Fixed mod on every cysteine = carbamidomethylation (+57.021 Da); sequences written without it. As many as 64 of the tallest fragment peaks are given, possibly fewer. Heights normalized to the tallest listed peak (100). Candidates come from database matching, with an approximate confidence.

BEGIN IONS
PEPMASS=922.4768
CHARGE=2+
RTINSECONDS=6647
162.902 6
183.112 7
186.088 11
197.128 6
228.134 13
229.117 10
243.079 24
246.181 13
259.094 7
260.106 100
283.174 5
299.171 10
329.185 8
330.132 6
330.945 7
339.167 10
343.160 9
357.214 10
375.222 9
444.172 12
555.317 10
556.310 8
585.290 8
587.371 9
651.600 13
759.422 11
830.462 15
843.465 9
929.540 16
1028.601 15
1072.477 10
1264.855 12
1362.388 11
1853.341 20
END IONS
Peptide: MQINAEEVVAGDLVEVK
Certainty: 0.99
Mods: none; Molecular formula: C79H134N20O28S; Monoisotopic mass: 1842.9397 Da; Intensity explained: 67%; Bond coverage: 8 of 16; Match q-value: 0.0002; Observed mass: 1842.939 Da; Residues whose order the peaks leave open: M1-Q2, I3-E7, G11-D12, L13-V14, V16-K17
Peak annotations: 260.11 b2; 243.08 b2-NH3; 929.54 y9; 830.46 y8; 1028.60 y10; 228.13 int. IN; 246.18 y2; 444.17 int. NAEE; 759.42 y7; 186.09 int. NA; 357.21 y3-H2O; 299.17 int. INA; 229.12 int. EV; 587.37 y5; 343.16 int. VAGD; 375.22 y3; 259.09 int. EE; 330.13 int. AEE

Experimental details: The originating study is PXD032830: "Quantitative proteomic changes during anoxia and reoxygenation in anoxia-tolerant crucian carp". The study asks how the proteome of the anoxia-tolerant crucian carp responds to anoxia and reoxygenation. Brain, heart and liver from fish kept in normoxia, five days of anoxia, or five days of anoxia plus one day of reoxygenation (six fish per group) were analysed by label-free proteomics. Tissue lysis, acetone precipitation, reduction and alkylation, trypsin digestion, ZipTip C18 cleanup; nano-LC on a 50 cm PepMap C18 column with a Q Exactive, data-dependent top-10 HCD, label-free quantification. The sample: organism: Carassius carassius. Digest: trypsin. What were the spectra measured on? Q Exactive.